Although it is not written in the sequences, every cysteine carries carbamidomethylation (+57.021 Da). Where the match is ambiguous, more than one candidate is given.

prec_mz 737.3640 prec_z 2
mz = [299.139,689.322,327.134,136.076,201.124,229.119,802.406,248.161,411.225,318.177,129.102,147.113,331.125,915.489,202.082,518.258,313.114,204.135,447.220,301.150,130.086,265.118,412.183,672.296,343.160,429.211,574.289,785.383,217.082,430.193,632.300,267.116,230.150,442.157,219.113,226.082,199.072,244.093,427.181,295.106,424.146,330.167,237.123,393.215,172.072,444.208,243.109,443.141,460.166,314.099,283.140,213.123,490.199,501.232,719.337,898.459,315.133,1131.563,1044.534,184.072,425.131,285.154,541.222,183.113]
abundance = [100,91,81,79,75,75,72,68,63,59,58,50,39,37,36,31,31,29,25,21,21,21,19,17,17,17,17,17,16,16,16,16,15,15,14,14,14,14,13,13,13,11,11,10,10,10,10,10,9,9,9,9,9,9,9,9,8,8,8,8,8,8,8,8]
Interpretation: VENSEILGNAENGK (confidence 0.99)
PTMs: none; Elemental formula: C60H100N18O25; Precursor error: +1.9 ppm; Intensity explained: 63%; Protein: Proline--tRNA ligase (proS, Q73KJ8); Location: 290-303; Organism: Treponema denticola; Precursor neutral mass: 1472.713 Da; Order not shown by the fragments: V1-E2
Annotation: 147.113 -> y1+ | 204.135 -> y2+ | 318.177 -> y3+ | 447.220 -> y4+ | 518.258 -> y5+ | 632.300 -> y6+ | 689.322 -> y7+ | 802.406 -> y8+ | 915.489 -> y9+ | 1044.534 -> y10+ | 1131.563 -> y11+ | 229.119 -> b2+ | 343.160 -> b3+ | 430.193 -> b4+ | 129.102 -> y1-H2O+ | 130.086 -> y1-NH3+ | 301.150 -> y3-NH3+ | 429.211 -> y4-H2O+ | 501.232 -> y5-NH3+ | 672.296 -> y7-NH3+ | 785.383 -> y8-NH3+ | 898.459 -> y9-NH3+ | 412.183 -> b4-H2O+ | 541.222 -> b5-H2O+ | 201.124 -> a2+ | 172.072 -> int GN | 184.072 -> int NS-H2O | 199.072 -> int SE-H2O | 202.082 -> int NS | 217.082 -> int SE | 226.082 -> int EN-H2O | 243.109 -> int GNA | 244.093 -> int EN | 285.154 -> int LGN | 313.114 -> int ENS-H2O | 315.133 -> int NAE | 330.167 -> int SEI | 331.125 -> int ENS | 444.208 -> int NSEI | 460.166 -> int ENSE

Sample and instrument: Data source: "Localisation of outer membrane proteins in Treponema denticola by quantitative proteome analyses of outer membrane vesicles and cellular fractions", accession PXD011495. Taxonomy: Treponema denticola ATCC 35405. Conditions of this sample: strain: ATCC 35405. Enzyme: trypsin. Fragment spectra were generated by HCD and measured on Q Exactive.